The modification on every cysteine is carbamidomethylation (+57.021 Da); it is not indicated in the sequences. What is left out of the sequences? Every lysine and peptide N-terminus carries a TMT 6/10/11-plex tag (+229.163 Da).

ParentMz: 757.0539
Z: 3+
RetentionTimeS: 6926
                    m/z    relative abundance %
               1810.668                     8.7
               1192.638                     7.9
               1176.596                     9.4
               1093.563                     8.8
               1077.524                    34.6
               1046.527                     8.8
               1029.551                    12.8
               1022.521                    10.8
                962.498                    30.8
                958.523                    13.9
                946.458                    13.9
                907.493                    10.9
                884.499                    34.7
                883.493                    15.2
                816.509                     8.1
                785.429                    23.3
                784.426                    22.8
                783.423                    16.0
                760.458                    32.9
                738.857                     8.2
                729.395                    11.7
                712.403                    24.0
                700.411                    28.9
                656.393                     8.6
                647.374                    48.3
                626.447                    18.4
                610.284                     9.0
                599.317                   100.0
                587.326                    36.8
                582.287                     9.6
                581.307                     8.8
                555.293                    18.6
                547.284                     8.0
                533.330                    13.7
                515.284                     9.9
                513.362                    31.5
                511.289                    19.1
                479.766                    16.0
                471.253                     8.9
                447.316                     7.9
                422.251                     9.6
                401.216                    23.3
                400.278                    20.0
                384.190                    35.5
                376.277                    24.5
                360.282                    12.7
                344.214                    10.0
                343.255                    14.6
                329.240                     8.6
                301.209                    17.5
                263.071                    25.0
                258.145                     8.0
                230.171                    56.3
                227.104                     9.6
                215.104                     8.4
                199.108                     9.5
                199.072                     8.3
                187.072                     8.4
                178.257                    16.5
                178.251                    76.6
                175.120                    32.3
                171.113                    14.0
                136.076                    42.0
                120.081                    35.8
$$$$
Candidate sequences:
#1 IW(kyn)NLM(ox)DAVDSYIPTPER [90%]
Calculated monoisotopic mass: 2268.1299 Da; Precursor mass error: +4.4 ppm; Cleavages seen: 13 of 16; Source protein: Elongation factor Tu (tuf, B8G1W4); Position in protein: 194-210; Species: Desulfitobacterium hafniense; Precursor neutral mass: 2268.140 Da; Order not fixed by the main ion series: S10-Y11, P13-T14, P15-E16
Peak labels: 599.32: y5 | 230.17: intact tag | 647.37: b3 | 136.08: immonium Y | 384.19: y3-NH3 | 1077.52: y9 | 760.46: b4 | 175.12: y1 | 962.50: y8 | 712.40: y6 | 401.22: y3 | 343.26: b1 | 958.52: b6-CH4SO | 533.33: b2 | 907.49: b5 | 1022.52: b6 | 582.29: y5-NH3 | 1176.60: y10 | 1093.56: b7 | 581.31: y5-H2O | 1192.64: b8

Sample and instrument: This sample is of Desulfitobacterium hafniense DCB-2 origin. The sample: strain: DCB-2; material: cells; extract: OFF-Gel peptide fraction; fraction: 02. Proteins were subjected to digestion with trypsin. MS/MS on Orbitrap Fusion Lumos, fragmentation by HCD.